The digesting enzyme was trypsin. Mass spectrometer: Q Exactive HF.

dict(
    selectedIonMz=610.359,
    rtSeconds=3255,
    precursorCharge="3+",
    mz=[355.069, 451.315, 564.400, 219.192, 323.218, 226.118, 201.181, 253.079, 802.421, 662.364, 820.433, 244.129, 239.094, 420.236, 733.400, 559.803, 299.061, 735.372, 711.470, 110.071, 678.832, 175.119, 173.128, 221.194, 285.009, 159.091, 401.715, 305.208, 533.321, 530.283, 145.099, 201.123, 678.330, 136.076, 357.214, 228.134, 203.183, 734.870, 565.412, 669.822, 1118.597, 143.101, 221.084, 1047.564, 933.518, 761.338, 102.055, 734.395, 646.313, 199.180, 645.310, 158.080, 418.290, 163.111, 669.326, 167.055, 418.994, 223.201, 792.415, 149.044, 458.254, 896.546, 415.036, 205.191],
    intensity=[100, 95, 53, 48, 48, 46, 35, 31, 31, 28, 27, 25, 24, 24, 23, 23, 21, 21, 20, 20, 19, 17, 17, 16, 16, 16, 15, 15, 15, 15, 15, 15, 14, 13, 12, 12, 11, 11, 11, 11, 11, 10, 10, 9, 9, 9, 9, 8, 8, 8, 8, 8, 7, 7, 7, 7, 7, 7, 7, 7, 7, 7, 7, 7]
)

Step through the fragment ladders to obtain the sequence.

Precursor record: m/z 610.359 | charge 3+ | neutral mass 1828.055 Da.

y ions in order from the C-terminus, measured from water plus a proton (19.018):
y1 451.315: +432.297 = K(+304.21)
y2 564.400: +113.085 = L/I
y3 711.470: +147.070 = F
y5 896.546: +185.076 = possibly A + N, or G + Q
Remainder from the last y ion to MH+: 932.52 = a gap, left open

b ladder, read from the N-terminal end, beginning with a proton (1.007):
b1 420.236: +419.229 = D with the terminal +304.21
b2 533.321: +113.085 = L/I
b3 662.364: +129.043 = E
b4 733.400: +71.036 = A
b5 820.433: +87.033 = S
b6 933.518: +113.085 = L/I
b7 1047.564: +114.046 = N
b8 1118.597: +71.033 = A
The last b ion falls 692.45 short of MH+ minus water, which corresponds to a gap, left open

The peptide in the match is [iTRAQ8plex]-DLEASLNAFLK[iTRAQ8plex], at 1828.056 Da by calculation. Note that the steps do not separate L from I.

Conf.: almost certain
Interpreted peaks: y(1) 451.315, y(2) 564.400, y(3) 711.470, y(5) 896.546, b(1) 420.236, b(2) 533.321, b(3) 662.364, b(4) 733.400, b(5) 820.433, b(6) 933.518, b(7) 1047.564, b(8) 1118.597, b(5)-18 802.421, imm. E 102.055